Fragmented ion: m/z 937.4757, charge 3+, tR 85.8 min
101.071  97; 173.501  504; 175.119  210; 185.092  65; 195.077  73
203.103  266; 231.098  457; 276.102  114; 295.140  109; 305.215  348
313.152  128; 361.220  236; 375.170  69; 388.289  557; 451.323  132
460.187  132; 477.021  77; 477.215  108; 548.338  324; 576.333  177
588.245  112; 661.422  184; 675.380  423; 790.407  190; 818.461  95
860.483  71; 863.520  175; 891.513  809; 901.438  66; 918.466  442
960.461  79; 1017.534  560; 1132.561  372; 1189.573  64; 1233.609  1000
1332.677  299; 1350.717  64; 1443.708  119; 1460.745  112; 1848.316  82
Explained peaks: 101.071 is imm. Q | 175.119 is y1 | 185.092 is internal-PS | 203.103 is a2 | 231.098 is b2 | 276.102 is internal-QM(ox) | 295.140 is internal-PSQ-H2O | 305.215 is tag ion | 313.152 is internal-PSQ | 361.220 is y3 | 375.170 is internal-M(ox)QV | 460.187 is internal-PSQM(ox) | 548.338 is internal-DK(tmtpro) | 588.245 is internal-PSQM(ox)Q | 661.422 is internal-IDK(tmtpro) | 675.380 is y6 | 790.407 is y7 | 863.520 is a5 | 891.513 is b5 | 901.438 is y8-NH3 | 918.466 is y8 | 960.461 is y17^2+ | 1017.534 is y9 | 1132.561 is y10 | 1233.609 is y11 | 1332.677 is y12 | 1443.708 is y13-NH3 | 1460.745 is y13
Proposed sequence: TEIDK(tmtpro)PSQM(ox)QVTDVQDNSISVR (very likely, 95%)
Molecular formula: C110[13C]7H197N31[15N]2O44S
Mass error: -1.3 ppm
Matched intensity: 79%
From protein: Fibronectin (Fn1, P11276)
Precursor neutral mass: 2809.405 Da
Residues the ladder does not order: T1-E2, I3-K5, P6-M9, N17-I19, S20-V21

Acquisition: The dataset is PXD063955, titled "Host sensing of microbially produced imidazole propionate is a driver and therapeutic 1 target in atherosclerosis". The sample was taken from Mus musculus. Digestion enzyme: trypsin. Mass spectrometer: Orbitrap Fusion. Fragmentation method: HCD.